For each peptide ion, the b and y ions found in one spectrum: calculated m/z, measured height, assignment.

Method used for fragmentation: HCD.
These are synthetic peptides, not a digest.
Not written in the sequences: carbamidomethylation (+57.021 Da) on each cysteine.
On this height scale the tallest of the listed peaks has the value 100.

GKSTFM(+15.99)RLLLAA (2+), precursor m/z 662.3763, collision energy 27
> 161.092|24.0 "y2"
> 186.124|62.0 "b2"
> 273.156|9.0 "b3"
> 274.176|15.0 "y3"
> 374.203|4.0 "b4"
> 412.708|4.0 "b7²⁺"
> 469.250|11.0 "b8²⁺"
> 521.272|5.0 "b5"
> 525.792|60.0 "b9²⁺"
> 526.302|43.0 "y9²⁺"
> 582.334|100.0 "b10²⁺"
> 617.852|82.0 "b11²⁺"
> 656.445|8.0 "y6"
> 803.481|8.0 "y7"
> 950.549|9.0 "y8"
> 1050.576|24.0 "b9"
> 1051.597|24.0 "y9"
> 1138.629|43.0 "y10"
> 1163.661|6.0 "b10"

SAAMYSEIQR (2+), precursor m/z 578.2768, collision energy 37
> 159.076|78.0 "b2"
> 175.119|29.0 "y1"
> 230.114|82.0 "b3"
> 303.178|9.0 "y2"
> 361.154|3.0 "b4"
> 416.262|21.0 "y3"
> 545.304|15.0 "y4"
> 632.336|75.0 "y5"
> 795.400|100.0 "y6"
> 926.440|38.0 "y7"
> 997.477|27.0 "y8"

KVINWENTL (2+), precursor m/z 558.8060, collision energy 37
> 132.102|100.0 "y1"
> 228.171|21.1 "b2"
> 233.150|86.0 "y2"
> 341.255|61.4 "b3"
> 455.298|28.1 "b4"
> 641.377|57.9 "b5"
> 770.420|38.6 "b6"
> 884.462|40.4 "b7"
> 985.510|5.3 "b8"

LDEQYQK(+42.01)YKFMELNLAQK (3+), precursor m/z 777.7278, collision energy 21
> 147.113|3.0 "y1"
> 229.118|7.0 "b2"
> 275.171|1.0 "y2"
> 358.161|3.0 "b3"
> 486.219|3.0 "b4"
> 573.336|2.0 "y5"
> 611.337|8.0 "y10²⁺"
> 619.806|2.0 "b9²⁺"
> 649.283|3.0 "b5"
> 686.420|3.0 "y6"
> 692.868|8.0 "y11²⁺"
> 693.340|5.0 "b10²⁺"
> 758.861|2.0 "b11²⁺"
> 777.921|100.0 "y12²⁺"
> 815.462|7.0 "y7"
> 823.382|3.0 "b12²⁺"
> 841.950|13.0 "y13²⁺"
> 923.482|20.0 "y14²⁺"
> 946.503|5.0 "y8"
> 947.447|3.0 "b7"
> 987.511|11.0 "y15²⁺"
> 1052.033|19.0 "y16²⁺"
> 1093.571|8.0 "y9"
> 1109.546|14.0 "y17²⁺"
> 1110.510|5.0 "b8"

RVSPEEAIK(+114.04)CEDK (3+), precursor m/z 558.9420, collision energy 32
> 147.113|12.0 "y1"
> 220.634|2.0 "b4²⁺"
> 256.177|2.0 "b2"
> 262.140|19.0 "y2"
> 285.156|6.0 "b5²⁺"
> 343.209|36.0 "b3"
> 349.677|11.0 "b6²⁺"
> 385.196|6.0 "b7²⁺"
> 391.182|5.0 "y3"
> 397.179|10.0 "y5²⁺"
> 440.262|2.0 "b4"
> 453.721|13.0 "y6²⁺"
> 489.240|5.0 "y7²⁺"
> 551.213|57.0 "y4"
> 569.304|65.0 "b5"
> 698.347|95.0 "b6"
> 769.384|89.0 "b7"
> 793.351|100.0 "y5"
> 882.468|29.0 "b8"
> 906.435|33.0 "y6"
> 977.472|22.0 "y7"
> 1106.515|9.0 "y8"
> 1124.606|2.0 "b9"

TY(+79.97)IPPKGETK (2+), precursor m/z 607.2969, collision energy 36
> 147.113|5.0 "y1"
> 248.160|5.0 "y2"
> 345.085|100.0 "b2"
> 378.716|5.0 "y7²⁺"
> 434.225|6.0 "y4"
> 458.169|15.0 "b3"
> 562.320|4.0 "y5"
> 659.372|19.0 "y6"
> 756.425|93.0 "y7"
> 869.509|10.0 "y8"

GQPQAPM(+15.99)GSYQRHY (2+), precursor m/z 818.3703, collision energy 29
> 186.087|14.0 "b2"
> 283.140|2.0 "b3"
> 319.140|4.0 "y2"
> 411.199|3.0 "b4"
> 475.241|3.0 "y3"
> 482.236|12.0 "b5"
> 577.756|11.0 "y9²⁺"
> 603.300|4.0 "y4"
> 613.275|10.0 "y10²⁺"
> 677.304|2.0 "y11²⁺"
> 725.830|100.0 "y12²⁺"
> 726.324|43.0 "b7"
> 727.833|3.0 "b13²⁺"
> 766.363|2.0 "y5"
> 853.395|1.0 "y6"
> 910.417|4.0 "y7"
> 1057.452|1.0 "y8"
> 1154.505|27.0 "y9"
> 1225.542|9.0 "y10"
> 1353.600|1.0 "y11"
> 1450.653|6.0 "y12"

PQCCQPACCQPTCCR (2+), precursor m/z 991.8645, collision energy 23
> 175.119|3.0 "y1"
> 226.119|11.0 "b2"
> 335.150|5.0 "y2"
> 386.149|11.0 "b3"
> 495.180|5.0 "y3"
> 546.180|8.0 "b4"
> 596.228|3.0 "y4"
> 655.249|3.0 "y10²⁺"
> 674.238|47.0 "b5"
> 693.281|52.0 "y5"
> 771.291|3.0 "b6"
> 821.339|10.0 "y6"
> 842.328|12.0 "b7"
> 879.309|26.0 "y13²⁺"
> 943.338|9.0 "y14²⁺"
> 981.370|13.0 "y7"
> 1002.359|7.0 "b8"
> 1141.401|18.0 "y8"
> 1162.390|6.0 "b9"
> 1212.438|7.0 "y9"
> 1290.448|26.0 "b10"
> 1309.490|100.0 "y10"
> 1437.549|11.0 "y11"
> 1488.549|3.0 "b12"
> 1597.580|9.0 "y12"
> 1648.579|2.0 "b13"
> 1757.610|14.0 "y13"
> 1808.610|2.0 "b14"